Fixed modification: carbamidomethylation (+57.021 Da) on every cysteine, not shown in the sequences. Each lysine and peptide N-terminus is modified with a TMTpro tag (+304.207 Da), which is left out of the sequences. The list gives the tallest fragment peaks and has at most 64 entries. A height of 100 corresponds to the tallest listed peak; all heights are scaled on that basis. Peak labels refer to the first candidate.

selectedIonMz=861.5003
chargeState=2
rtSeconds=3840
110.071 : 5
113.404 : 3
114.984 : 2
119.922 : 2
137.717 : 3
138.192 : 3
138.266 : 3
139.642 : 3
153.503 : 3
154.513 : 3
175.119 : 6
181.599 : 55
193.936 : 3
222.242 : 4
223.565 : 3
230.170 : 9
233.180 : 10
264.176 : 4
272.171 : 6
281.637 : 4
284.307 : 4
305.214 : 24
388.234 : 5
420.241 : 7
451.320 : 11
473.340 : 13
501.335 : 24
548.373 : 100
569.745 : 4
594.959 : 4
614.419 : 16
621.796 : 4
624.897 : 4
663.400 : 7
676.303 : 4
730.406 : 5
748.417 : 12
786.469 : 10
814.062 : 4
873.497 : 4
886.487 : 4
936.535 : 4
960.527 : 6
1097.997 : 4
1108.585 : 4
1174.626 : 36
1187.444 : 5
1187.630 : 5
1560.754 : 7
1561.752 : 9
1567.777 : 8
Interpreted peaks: tag ion (305.214) | y1+ (451.320) | a2+ (473.340) | b2+ (501.335) | y2+ (548.373) | b3+ (614.419) | y3+ (663.400) | b5+ (786.469) | b6+ (873.497) | y6+ (936.535) | b7+ (960.527) | y8+ (1108.585) | b9+ (1174.626)
Sequence: PVIGDSSVDPK (secure)
Chemical formula: C64[13C]14H130N14[15N]4O24
Precursor mass error: +0.2 ppm
Intensity explained: 52%
Bond coverage: 8 of 10
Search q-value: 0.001
Organism: Mus musculus
Neutral mass: 1720.986 Da
Residues the ladder does not order: P1-V2, G4-D5

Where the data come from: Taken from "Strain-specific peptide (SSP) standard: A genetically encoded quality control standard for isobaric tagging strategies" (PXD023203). Taxon: Mus musculus. Recorded for this sample: material: liver; mixed channels: liver from 8 mouse strains (129S1/SvImJ, A/J, C57BL/6J, CAST/EiJ, NOD/ShiLtJ, NZO/HlLtJ, PWK/PhJ, WSB/EiJ). Enzyme used for proteolysis: trypsin. Run on Orbitrap Eclipse, fragmented with HCD.